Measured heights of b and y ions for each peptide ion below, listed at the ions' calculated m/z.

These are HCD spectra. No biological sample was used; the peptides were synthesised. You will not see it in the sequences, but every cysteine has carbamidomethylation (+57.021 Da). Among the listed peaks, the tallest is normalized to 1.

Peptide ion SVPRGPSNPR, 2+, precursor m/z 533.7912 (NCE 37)
{175.12, 0.48} [y1]
{272.17, 0.26} [y2]
{440.74, 0.85} [y8^2+]
{627.32, 1.00} [y6]
{795.41, 0.55} [b8]

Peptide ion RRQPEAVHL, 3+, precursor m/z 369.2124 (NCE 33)
{132.10, 0.12} [y1]
{157.11, 0.04} [b2^2+]
{221.14, 0.05} [b3^2+]
{269.16, 0.18} [y2]
{313.21, 0.05} [b2]
{333.18, 0.02} [y6^2+]
{334.19, 0.86} [b5^2+]
{368.23, 0.02} [y3]
{369.70, 1.00} [b6^2+]
{419.24, 0.53} [b7^2+]
{439.27, 0.02} [y4]
{441.27, 0.01} [b3]
{487.77, 0.11} [b8^2+]
{568.31, 0.01} [y5]
{665.36, 0.01} [y6]
{667.36, 0.04} [b5]
{738.40, 0.17} [b6]
{837.47, 0.11} [b7]

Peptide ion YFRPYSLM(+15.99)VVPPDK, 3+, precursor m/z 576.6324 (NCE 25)
{147.11, 0.08} [y1]
{228.63, 0.04} [y4^2+]
{262.14, 0.02} [y2]
{278.16, 0.03} [y5^2+]
{311.14, 0.02} [b2]
{359.19, 0.06} [y3]
{401.21, 0.20} [y7^2+]
{407.70, 0.07} [b6^2+]
{456.25, 1.00} [y4]
{457.75, 0.05} [y8^2+]
{464.24, 0.09} [b7^2+]
{467.24, 0.05} [b3]
{537.76, 0.63} [b8^2+]
{555.31, 0.46} [y5]
{587.29, 0.24} [b9^2+]
{631.33, 0.02} [y11^2+]
{636.83, 0.06} [b10^2+]
{654.38, 0.28} [y6]
{709.38, 0.13} [y12^2+]
{727.36, 0.05} [b5]
{782.91, 0.07} [y13^2+]
{791.39, 0.06} [b13^2+]
{801.42, 0.22} [y7]
{814.39, 0.25} [b6]
{927.47, 0.31} [b7]
{1074.51, 0.16} [b8]
{1173.58, 0.09} [b9]
{1272.64, 0.02} [b10]

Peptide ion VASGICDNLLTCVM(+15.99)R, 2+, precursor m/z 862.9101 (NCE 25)
{171.11, 0.11} [b2]
{175.12, 0.55} [y1]
{258.14, 0.08} [b3]
{315.17, 0.12} [b4]
{322.15, 0.24} [y2]
{421.22, 0.21} [y3]
{428.25, 0.26} [b5]
{581.25, 0.52} [y4]
{682.30, 1.00} [y5]
{734.34, 0.07} [y12^2+]
{777.86, 0.36} [y13^2+]
{795.39, 0.80} [y6]
{813.38, 0.07} [y14^2+]
{817.35, 0.08} [b8]
{908.47, 0.26} [y7]
{930.43, 0.08} [b9]
{1022.51, 0.22} [y8]
{1043.52, 0.11} [b10]
{1137.54, 0.35} [y9]
{1297.57, 0.80} [y10]

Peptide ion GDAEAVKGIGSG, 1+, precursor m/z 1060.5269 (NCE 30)
{244.09, 0.14} [b3]
{373.14, 0.29} [b4]
{444.17, 0.85} [b5]
{518.29, 1.00} [y6]
{543.24, 0.94} [b6]
{617.36, 0.13} [y7]
{671.34, 0.29} [b7]
{728.36, 0.41} [b8]
{841.44, 0.18} [b9]
{898.46, 0.08} [b10]

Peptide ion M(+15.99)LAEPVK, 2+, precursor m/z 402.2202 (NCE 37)
{147.11, 1.00} [y1]
{246.18, 0.19} [y2]
{261.13, 0.19} [b2]
{272.16, 0.01} [y5^2+]
{332.16, 0.14} [b3]
{343.23, 0.96} [y3]
{461.21, 0.04} [b4]
{472.28, 0.04} [y4]
{543.31, 0.21} [y5]
{656.40, 0.07} [y6]

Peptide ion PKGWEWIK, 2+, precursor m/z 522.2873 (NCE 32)
{147.11, 0.26} [y1]
{226.15, 0.28} [b2]
{260.20, 0.10} [y2]
{283.18, 0.03} [b3]
{392.69, 0.04} [b6^2+]
{446.28, 0.16} [y3]
{449.23, 0.01} [b7^2+]
{469.26, 0.02} [b4]
{473.76, 0.35} [y7^2+]
{575.32, 0.07} [y4]
{598.30, 0.06} [b5]
{761.40, 0.06} [y5]
{784.38, 0.16} [b6]
{818.42, 1.00} [y6]
{897.46, 0.10} [b7]
{946.51, 0.33} [y7]